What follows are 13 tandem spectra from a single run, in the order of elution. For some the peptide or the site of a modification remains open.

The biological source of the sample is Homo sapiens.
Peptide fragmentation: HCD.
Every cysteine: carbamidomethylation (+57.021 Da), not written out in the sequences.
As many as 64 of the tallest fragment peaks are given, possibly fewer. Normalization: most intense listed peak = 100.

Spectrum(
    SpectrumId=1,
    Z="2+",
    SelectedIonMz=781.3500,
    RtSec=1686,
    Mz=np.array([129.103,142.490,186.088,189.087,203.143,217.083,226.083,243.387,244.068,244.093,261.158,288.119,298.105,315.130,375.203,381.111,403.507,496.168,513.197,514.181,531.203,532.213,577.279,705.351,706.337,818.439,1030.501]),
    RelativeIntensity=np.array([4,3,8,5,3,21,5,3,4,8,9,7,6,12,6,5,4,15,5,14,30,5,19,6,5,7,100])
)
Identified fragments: y3 at 261.16, y4 at 375.20, y6 at 577.28, y7 at 705.35, y8 at 818.44, y10 at 1030.50, b2 at 217.08, b3 at 288.12, b5 at 531.20, y1-H2O at 129.10, b5-H2O at 513.20, b5-NH3 at 514.18, a2 at 189.09, internal AN at 186.09, internal NE-H2O at 226.08, internal NE at 244.09, internal EAN at 315.13
Likeliest peptide: SEANEPDLQMANGGK with an M+1 precursor
Conf.: 90%
Other contenders: none close
Molecular formula: C62H101N19O26S
Theoretical neutral mass: 1559.6886 Da
Protein: Disabled homolog 2-interacting protein (DAB2IP, Q5VWQ8)
Protein positions: 730-744
Stretches of unproven order: S1-E2, N4-E5, P6-D7, M10-A11, G13-K15

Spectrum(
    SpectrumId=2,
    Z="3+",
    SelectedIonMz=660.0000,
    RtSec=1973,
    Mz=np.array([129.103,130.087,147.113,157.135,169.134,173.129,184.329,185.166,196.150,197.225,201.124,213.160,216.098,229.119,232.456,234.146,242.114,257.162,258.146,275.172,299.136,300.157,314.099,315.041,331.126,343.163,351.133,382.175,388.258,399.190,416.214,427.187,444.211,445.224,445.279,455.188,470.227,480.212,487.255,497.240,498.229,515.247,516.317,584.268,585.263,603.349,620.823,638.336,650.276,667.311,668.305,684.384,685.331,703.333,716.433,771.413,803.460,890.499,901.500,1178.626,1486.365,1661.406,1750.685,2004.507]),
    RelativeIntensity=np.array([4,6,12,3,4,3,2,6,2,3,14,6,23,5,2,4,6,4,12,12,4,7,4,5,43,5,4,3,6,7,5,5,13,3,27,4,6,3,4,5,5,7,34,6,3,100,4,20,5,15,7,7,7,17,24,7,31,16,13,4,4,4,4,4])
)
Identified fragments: y1 at 147.11, y2 at 275.17, y3 at 388.26, y4 at 445.28, y5 at 516.32, y6 at 603.35, y7 at 716.43, y8 at 803.46, y9 at 890.50, y14²⁺ at 638.34, b2 at 216.10, b3 at 331.13, b4 at 444.21, b5 at 515.25, b7 at 703.33, y1-H2O at 129.10, y1-NH3 at 130.09, y2-H2O at 257.16, y2-NH3 at 258.15, b3-NH3 at 314.10, b4-NH3 at 427.19, b5-H2O at 497.24, b5-NH3 at 498.23, b6-H2O at 584.27, b6-NH3 at 585.26, a4 at 416.21, a5 at 487.26, internal SI-CO at 173.13, internal SI at 201.12, internal DL at 229.12, internal PGS at 242.11, internal PGSG at 299.14, internal DLA at 300.16, internal NDL at 343.16
Likeliest peptide: TNDLASTPGSGSSSISAGLQK
Conf.: 99%
Other contenders: none close
Molecular formula: C80H136N24O34
Theoretical neutral mass: 1976.9651 Da
Error: +6.6 ppm
Protein: Disabled homolog 2-interacting protein (DAB2IP, Q5VWQ8)
Protein positions: 664-684
Stretches of unproven order: T1-N2, S6-T7, P8-S12

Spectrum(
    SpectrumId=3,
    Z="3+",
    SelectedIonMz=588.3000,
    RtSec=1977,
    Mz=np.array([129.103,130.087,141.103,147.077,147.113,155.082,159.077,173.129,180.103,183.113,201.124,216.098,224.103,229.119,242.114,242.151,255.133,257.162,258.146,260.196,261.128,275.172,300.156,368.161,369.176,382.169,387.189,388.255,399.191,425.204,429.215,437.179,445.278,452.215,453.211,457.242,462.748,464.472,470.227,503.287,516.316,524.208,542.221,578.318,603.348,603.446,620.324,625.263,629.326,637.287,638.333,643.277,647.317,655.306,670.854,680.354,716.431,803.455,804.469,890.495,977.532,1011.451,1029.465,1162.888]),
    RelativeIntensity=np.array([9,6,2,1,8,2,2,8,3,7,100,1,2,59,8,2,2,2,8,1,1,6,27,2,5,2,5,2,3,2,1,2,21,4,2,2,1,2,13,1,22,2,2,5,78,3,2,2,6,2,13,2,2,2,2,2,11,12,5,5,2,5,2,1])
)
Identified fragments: y1 at 147.11, y2 at 275.17, y3 at 388.26, y4 at 445.28, y5 at 516.32, y6 at 603.35, y7 at 716.43, y9 at 890.50, y10 at 977.53, y14²⁺ at 638.33, b2 at 229.12, b3 at 300.16, b4 at 387.19, y1-H2O at 129.10, y1-NH3 at 130.09, y2-H2O at 257.16, y2-NH3 at 258.15, y14-H2O²⁺ at 629.33, b4-H2O at 369.18, b5-H2O at 470.23, a2 at 201.12, internal PG at 155.08, internal AS at 159.08, internal SAG at 216.10, internal PGS-H2O at 224.10, internal PGS at 242.11, internal LQ at 242.15
Likeliest peptide: DLASTPGSGSSSISAGLQK
Conf.: 99%
Other contenders: none close
Molecular formula: C72H123N21O30
Theoretical neutral mass: 1761.8745 Da
Error: +2.1 ppm
Protein: Disabled homolog 2-interacting protein (DAB2IP, Q5VWQ8)
Protein positions: 666-684
Stretches of unproven order: D1-L2, P6-G9

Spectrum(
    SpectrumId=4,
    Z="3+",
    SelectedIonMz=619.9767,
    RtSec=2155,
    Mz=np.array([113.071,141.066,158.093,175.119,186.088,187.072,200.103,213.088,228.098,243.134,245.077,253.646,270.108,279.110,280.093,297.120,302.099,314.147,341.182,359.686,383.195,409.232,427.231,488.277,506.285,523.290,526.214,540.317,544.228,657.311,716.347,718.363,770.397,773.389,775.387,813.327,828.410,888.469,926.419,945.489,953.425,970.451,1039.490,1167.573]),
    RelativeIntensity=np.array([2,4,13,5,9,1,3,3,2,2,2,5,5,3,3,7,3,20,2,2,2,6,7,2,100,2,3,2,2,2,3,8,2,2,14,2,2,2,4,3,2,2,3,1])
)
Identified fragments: y1 at 175.12, y3 at 409.23, y4 at 506.29, y4²⁺ at 253.65, y6 at 718.36, y6²⁺ at 359.69, y7 at 775.39, y8 at 888.47, y9 at 945.49, y13²⁺ at 716.35, b2 at 186.09, b3 at 314.15, b4 at 427.23, b5 at 540.32, b9 at 970.45, y4-H2O at 488.28, y15-NH3²⁺ at 828.41, b3-NH3 at 297.12, b5-NH3 at 523.29, b9-NH3 at 953.43, a2 at 158.09, internal EG at 187.07, internal AQ at 200.10, internal PD at 213.09, internal LE at 243.13, internal ED at 245.08, internal GPD at 270.11, internal DEG at 302.10, internal LGPD at 383.20
Likeliest peptide: NAQLLEDEGLGPDPPHR
Conf.: 99%
Other contenders: none close
Molecular formula: C79H124N24O28
Theoretical neutral mass: 1856.9017 Da
Error: +3.5 ppm
Protein: Disabled homolog 2-interacting protein (DAB2IP, Q5VWQ8)
Protein positions: 1010-1026
Stretches of unproven order: N1-A2, E6-E8, P12-D13, P15-H16

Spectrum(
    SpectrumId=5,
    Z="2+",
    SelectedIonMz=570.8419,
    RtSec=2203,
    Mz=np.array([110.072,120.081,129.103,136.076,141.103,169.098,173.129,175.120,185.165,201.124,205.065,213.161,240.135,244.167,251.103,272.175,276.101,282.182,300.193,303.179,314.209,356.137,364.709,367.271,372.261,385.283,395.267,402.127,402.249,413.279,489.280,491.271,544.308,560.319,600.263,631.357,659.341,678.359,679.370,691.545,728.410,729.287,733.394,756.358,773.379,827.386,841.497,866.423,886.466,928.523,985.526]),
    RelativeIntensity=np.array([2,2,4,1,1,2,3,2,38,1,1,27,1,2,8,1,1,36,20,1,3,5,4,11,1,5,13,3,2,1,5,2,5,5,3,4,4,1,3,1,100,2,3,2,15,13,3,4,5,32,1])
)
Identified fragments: y1 at 175.12, y3 at 303.18, y4 at 402.25, y5 at 489.28, y6 at 560.32, y7 at 631.36, y8 at 728.41, y8²⁺ at 364.71, y9 at 841.50, y10 at 928.52, b2 at 213.16, b3 at 300.19, b4 at 413.28, b3-H2O at 282.18, b4-H2O at 395.27, a2 at 185.17, a4 at 385.28, internal PA-CO at 141.10, internal PA at 169.10, internal SL-CO at 173.13, internal SL at 201.12, internal PAA at 240.14
Likeliest peptide: LVSLPAASVAGR
Conf.: 99%
Other contenders: none close
Molecular formula: C50H89N15O15
Theoretical neutral mass: 1139.6663 Da
Error: +2.6 ppm
Protein: Disabled homolog 2-interacting protein (DAB2IP, Q5VWQ8)
Protein positions: 293-304
Stretches of unproven order: L1-V2, A10-G11

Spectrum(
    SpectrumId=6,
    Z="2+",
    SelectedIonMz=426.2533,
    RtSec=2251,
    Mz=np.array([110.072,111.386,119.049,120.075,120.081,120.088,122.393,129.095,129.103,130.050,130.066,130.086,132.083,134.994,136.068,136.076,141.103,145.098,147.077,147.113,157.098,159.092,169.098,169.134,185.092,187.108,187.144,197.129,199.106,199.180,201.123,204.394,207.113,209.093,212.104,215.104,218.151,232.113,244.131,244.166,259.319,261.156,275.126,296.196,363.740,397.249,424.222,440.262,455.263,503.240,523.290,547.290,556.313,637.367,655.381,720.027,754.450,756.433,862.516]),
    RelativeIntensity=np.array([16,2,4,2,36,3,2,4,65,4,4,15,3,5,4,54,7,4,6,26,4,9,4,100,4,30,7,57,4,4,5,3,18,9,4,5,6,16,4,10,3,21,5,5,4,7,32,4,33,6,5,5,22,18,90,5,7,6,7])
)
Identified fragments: y1 at 147.11, y2 at 244.17, y4 at 455.26, y5 at 556.31, y6 at 655.38, y7 at 754.45, b2 at 197.13, b3 at 296.20, b4 at 397.25, y1-H2O at 129.10, y1-NH3 at 130.09, y6-H2O at 637.37, a2 at 169.13, internal TP at 199.11, internal VT at 201.12, internal PN at 212.10
Likeliest peptide: PVVTPNPK
Conf.: 99%
Other contenders: none close
Molecular formula: C39H66N10O11
Theoretical neutral mass: 850.4913 Da
Error: +0.9 ppm
Protein: Disabled homolog 2-interacting protein (DAB2IP, Q5VWQ8)
Protein positions: 312-319
Stretches of unproven order: P5-N6

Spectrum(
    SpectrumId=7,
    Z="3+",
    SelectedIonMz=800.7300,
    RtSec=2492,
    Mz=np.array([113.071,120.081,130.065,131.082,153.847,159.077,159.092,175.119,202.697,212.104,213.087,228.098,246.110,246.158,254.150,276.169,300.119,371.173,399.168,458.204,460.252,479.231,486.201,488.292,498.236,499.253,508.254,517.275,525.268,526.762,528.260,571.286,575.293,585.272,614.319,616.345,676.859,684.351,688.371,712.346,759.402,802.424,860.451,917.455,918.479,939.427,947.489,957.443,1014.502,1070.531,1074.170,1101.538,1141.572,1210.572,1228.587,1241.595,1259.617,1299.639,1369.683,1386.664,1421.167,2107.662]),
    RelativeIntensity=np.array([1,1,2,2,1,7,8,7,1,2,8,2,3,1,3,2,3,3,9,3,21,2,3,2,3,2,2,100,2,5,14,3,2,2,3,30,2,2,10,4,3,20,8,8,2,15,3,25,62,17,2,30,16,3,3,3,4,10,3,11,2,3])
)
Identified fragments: y1 at 175.12, y2 at 276.17, y4 at 460.25, y5 at 517.28, y6 at 616.35, y7 at 802.42, y8 at 917.46, y9 at 1014.50, y10 at 1101.54, y12 at 1259.62, b4 at 528.26, b6 at 712.35, b9 at 957.44, b9²⁺ at 479.23, b10 at 1070.53, b11 at 1141.57, b11²⁺ at 571.29, b12 at 1228.59, b13 at 1299.64, b14 at 1386.66, y12-H2O at 1241.60, b9-H2O at 939.43, b10-H2O²⁺ at 526.76, b12-H2O at 1210.57, a6 at 684.35, internal GT-CO at 131.08, internal GT at 159.08, internal PD at 213.09, internal SGT-H2O at 228.10, internal SGT at 246.11, internal VGP at 254.15, internal SPD at 300.12, internal PDW at 399.17, internal DWVG at 458.20, internal SPDW at 486.20, internal PDWV at 498.24, Imm-W at 159.09
Likeliest peptide: (pyro)-QYPRPSSGTLASASPDWVGPSTR
Conf.: 99%
Other contenders: none close
Molecular formula: C105H158N30O35
Theoretical neutral mass: 2399.1506 Da
Error: +7.3 ppm
Protein: Disabled homolog 2-interacting protein (DAB2IP, Q5VWQ8)
Protein positions: 944-966
Stretches of unproven order: Q1-R4, P5-S6, S7-T9, P20-S21

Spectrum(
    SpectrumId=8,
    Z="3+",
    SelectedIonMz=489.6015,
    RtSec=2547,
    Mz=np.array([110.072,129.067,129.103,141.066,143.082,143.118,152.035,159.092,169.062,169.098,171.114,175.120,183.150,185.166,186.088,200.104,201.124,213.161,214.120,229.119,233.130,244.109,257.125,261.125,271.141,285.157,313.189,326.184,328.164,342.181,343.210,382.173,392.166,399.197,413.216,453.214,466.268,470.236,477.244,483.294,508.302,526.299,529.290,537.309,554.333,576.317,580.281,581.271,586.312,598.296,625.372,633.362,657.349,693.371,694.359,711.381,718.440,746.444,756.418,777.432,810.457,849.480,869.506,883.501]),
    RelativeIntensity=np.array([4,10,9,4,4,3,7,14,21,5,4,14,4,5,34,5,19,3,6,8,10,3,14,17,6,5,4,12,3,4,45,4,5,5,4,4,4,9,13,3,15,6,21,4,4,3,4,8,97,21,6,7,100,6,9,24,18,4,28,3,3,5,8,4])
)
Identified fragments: y1 at 175.12, y3 at 343.21, y4 at 529.29, y5 at 586.31, y6 at 657.35, y7 at 756.42, y8 at 869.51, b2 at 186.09, b3 at 257.13, b4 at 328.16, b5 at 399.20, b6 at 470.24, b7 at 598.30, b8 at 711.38, b9 at 810.46, y3-NH3 at 326.18, b2-NH3 at 169.06, b5-NH3 at 382.17, b6-NH3 at 453.21, b7-H2O at 580.28, b7-NH3 at 581.27, b8-H2O at 693.37, b8-NH3 at 694.36, internal AG at 129.07, internal AA at 143.08, internal VA-CO at 143.12, internal PA at 169.10, internal VA at 171.11, internal LV-CO at 185.17, internal QA at 200.10, internal LV at 213.16, internal AAA at 214.12, internal GW at 244.11, internal QAA at 271.14, internal AAAA at 285.16, internal AQL at 313.19, internal QAAA at 342.18, Imm-W at 159.09
Likeliest peptide: GQAAAAQLVAGWPAR
Conf.: 99%
Other contenders: none close
Molecular formula: C65H103N21O18
Theoretical neutral mass: 1465.7790 Da
Error: +2.5 ppm
Protein: Disabled homolog 2-interacting protein (DAB2IP, Q5VWQ8)
Protein positions: 774-788
Stretches of unproven order: G1-Q2, P13-A14

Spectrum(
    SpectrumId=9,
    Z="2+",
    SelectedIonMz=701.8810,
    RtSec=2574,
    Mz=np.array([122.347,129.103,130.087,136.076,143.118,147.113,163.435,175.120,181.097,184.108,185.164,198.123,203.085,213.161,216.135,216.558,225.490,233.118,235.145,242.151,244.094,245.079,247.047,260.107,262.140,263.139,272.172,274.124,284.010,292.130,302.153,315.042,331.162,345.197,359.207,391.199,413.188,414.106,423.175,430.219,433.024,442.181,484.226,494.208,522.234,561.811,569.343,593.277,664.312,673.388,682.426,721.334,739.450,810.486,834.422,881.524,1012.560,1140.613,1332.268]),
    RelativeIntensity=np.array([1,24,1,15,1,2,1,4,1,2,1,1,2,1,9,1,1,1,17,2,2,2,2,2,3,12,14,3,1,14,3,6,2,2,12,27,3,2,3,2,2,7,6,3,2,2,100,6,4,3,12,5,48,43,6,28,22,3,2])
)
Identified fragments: y1 at 175.12, y2 at 272.17, y3 at 359.21, y5 at 569.34, y6 at 682.43, y7 at 739.45, y8 at 810.49, y9 at 881.52, y10 at 1012.56, y11 at 1140.61, b2 at 263.14, b3 at 391.20, b4 at 522.23, b5 at 593.28, b6 at 664.31, b7 at 721.33, b8 at 834.42, y11-H2O²⁺ at 561.81, a2 at 235.15, internal MA at 203.09, internal AGL at 242.15, internal QM at 260.11, internal MAA at 274.12, internal YQ at 292.13, internal YQMA at 494.21, Imm-Y at 136.08
Likeliest peptide: VYQMAAGLPLSPR
Conf.: 99%
Other contenders: none close
Molecular formula: C63H103N17O17S
Theoretical neutral mass: 1401.7439 Da
Error: +2.6 ppm
Protein: Disabled homolog 2-interacting protein (DAB2IP, Q5VWQ8)
Protein positions: 832-844
Stretches of unproven order: V1-Y2, P9-L10

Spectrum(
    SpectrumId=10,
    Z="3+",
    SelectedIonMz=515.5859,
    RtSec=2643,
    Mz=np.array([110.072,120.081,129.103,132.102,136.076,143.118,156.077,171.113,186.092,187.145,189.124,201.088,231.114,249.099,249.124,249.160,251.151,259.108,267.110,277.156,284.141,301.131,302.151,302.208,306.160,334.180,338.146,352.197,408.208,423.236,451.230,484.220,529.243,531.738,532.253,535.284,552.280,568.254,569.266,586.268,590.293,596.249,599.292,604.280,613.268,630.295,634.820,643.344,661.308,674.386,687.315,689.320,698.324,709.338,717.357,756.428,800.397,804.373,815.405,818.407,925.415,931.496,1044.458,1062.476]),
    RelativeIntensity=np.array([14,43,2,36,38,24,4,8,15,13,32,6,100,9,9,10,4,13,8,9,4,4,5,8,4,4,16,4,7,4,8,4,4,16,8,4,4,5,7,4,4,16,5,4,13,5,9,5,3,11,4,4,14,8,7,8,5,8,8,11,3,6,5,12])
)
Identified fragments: y1 at 132.10, y2 at 189.12, y3 at 302.21, y6 at 717.36, y7 at 818.41, y8 at 931.50, y11²⁺ at 634.82, y2-H2O at 171.11, y7-H2O at 800.40, y10-H2O²⁺ at 590.29, b2-H2O at 259.11, b5-H2O at 596.25, b6-H2O at 709.34, b8-H2O at 925.42, b9-H2O at 1062.48, b9-H2O²⁺ at 531.74, b10-H2O²⁺ at 613.27, b12-H2O²⁺ at 698.32, a2 at 249.12, internal AE at 201.09, internal EH-H2O at 249.10, internal YL-CO at 249.16, internal HI at 251.15, internal EH at 267.11, internal YL at 277.16, internal HY at 301.13, internal YLG at 334.18, internal AEH at 338.15, internal HIT at 352.20, internal AEHI at 451.23, internal N(deam)HYL at 529.24, Imm-H at 110.07, Imm-F at 120.08, Imm-Y at 136.08
Likeliest peptide: EFAEHITN(deam)HYLGL
Conf.: 99%
Other contenders: none close
Molecular formula: C71H101N17O22
Theoretical neutral mass: 1543.7307 Da
Error: +3.3 ppm
Protein: Disabled homolog 2-interacting protein (DAB2IP, Q5VWQ8)
Protein positions: 347-359
Stretches of unproven order: E1-F2, A3-H5, N8-Y10

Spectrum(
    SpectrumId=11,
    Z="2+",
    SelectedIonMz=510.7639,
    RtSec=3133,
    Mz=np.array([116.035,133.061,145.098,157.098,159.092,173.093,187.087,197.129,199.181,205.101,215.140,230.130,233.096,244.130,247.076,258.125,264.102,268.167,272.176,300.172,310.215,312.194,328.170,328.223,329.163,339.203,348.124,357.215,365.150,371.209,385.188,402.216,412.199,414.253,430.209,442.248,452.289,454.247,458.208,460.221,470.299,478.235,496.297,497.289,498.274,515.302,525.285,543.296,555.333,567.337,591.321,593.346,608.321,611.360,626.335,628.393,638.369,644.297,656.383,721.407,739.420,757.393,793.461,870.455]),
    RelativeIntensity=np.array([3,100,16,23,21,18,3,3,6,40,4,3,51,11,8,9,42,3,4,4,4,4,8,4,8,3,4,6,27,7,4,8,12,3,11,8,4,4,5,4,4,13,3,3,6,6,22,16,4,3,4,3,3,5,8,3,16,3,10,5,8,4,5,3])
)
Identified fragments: y1 at 133.06, y2 at 264.10, y3 at 365.15, y4 at 478.24, y5 at 591.32, b2 at 173.09, b3 at 244.13, b4 at 430.21, b5 at 543.30, b6 at 656.38, y1-NH3 at 116.04, y2-NH3 at 247.08, y3-NH3 at 348.12, y4-H2O at 460.22, b4-H2O at 412.20, b5-H2O at 525.29, b6-H2O at 638.37, b7-H2O at 739.42, b8-H2O at 870.46, a2 at 145.10, a4 at 402.22, a5 at 515.30, internal LT-H2O at 197.13, internal TM-CO at 205.10, internal LT at 215.14, internal AW-CO at 230.13, internal TM at 233.10, internal AW at 258.13, internal WL-CO at 272.18, internal WL at 300.17, internal LLT-H2O at 310.22, internal LLT at 328.22, internal AAW at 329.16, internal AWL at 371.21, internal AAWL at 442.25, Imm-W at 159.09
Likeliest peptide: TAAWLLTMN
Conf.: 99%
Other contenders: none close
Molecular formula: C46H73N11O13S
Theoretical neutral mass: 1019.5110 Da
Error: +2.2 ppm
Protein: Disabled homolog 2-interacting protein (DAB2IP, Q5VWQ8)
Protein positions: 1002-1010
Stretches of unproven order: T1-A2

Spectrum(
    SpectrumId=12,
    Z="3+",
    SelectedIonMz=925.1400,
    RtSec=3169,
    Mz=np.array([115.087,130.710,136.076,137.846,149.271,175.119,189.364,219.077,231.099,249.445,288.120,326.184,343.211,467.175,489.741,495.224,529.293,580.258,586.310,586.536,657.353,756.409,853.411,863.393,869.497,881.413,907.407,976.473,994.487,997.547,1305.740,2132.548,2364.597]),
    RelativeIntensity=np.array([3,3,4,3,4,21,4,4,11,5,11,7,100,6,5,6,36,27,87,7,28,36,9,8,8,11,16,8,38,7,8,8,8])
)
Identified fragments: y1 at 175.12, y3 at 343.21, y4 at 529.29, y5 at 586.31, y6 at 657.35, y7 at 756.41, y8 at 869.50, y9 at 997.55, b10 at 881.41, b11 at 994.49, y3-NH3 at 326.18, b6-H2O at 495.22, b10-H2O at 863.39, b11-H2O at 976.47, a10 at 853.41
Likeliest peptide: EAGSPAGPDVLPTDGQAAAAQLVAGWPAR
Conf.: 90%
Other contenders: none close
Molecular formula: C121H189N35O40
Theoretical neutral mass: 2772.3831 Da
Error: +5.4 ppm
Protein: Disabled homolog 2-interacting protein (DAB2IP, Q5VWQ8)
Protein positions: 760-788
Stretches of unproven order: E1-V10, P12-A20, P27-A28

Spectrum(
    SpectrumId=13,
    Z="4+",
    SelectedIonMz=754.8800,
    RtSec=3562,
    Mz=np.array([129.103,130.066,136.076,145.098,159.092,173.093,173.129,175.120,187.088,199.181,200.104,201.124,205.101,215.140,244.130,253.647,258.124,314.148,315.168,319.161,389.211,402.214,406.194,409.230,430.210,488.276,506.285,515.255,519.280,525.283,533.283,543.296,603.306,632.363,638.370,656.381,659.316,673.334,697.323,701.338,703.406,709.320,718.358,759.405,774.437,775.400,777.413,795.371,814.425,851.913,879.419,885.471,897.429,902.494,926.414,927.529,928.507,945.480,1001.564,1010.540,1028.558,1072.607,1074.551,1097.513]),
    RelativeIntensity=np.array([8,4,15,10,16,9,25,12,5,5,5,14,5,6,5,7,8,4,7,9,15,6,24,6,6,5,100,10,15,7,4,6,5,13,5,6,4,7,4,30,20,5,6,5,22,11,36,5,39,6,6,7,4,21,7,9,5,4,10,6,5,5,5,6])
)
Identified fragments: y1 at 175.12, y6 at 777.41, y6²⁺ at 389.21, y12²⁺ at 673.33, y14²⁺ at 795.37, y15²⁺ at 851.91, b2 at 173.09, b3 at 244.13, b4 at 430.21, b5 at 543.30, b6 at 656.38, y6-H2O at 759.41, b5-H2O at 525.28, b6-H2O at 638.37, a2 at 145.10, a4 at 402.21, internal NAQ at 314.15, internal PPHR at 488.28, internal PPHRD at 603.31, Imm-W at 159.09
Likeliest peptide: TAAWLLTMNAQLLEDEGLGPDPPHRDR
Conf.: 80%
Other contenders: DRTAAWLLTMNAQLLEDEGLGPDPPHR (prob. 5%)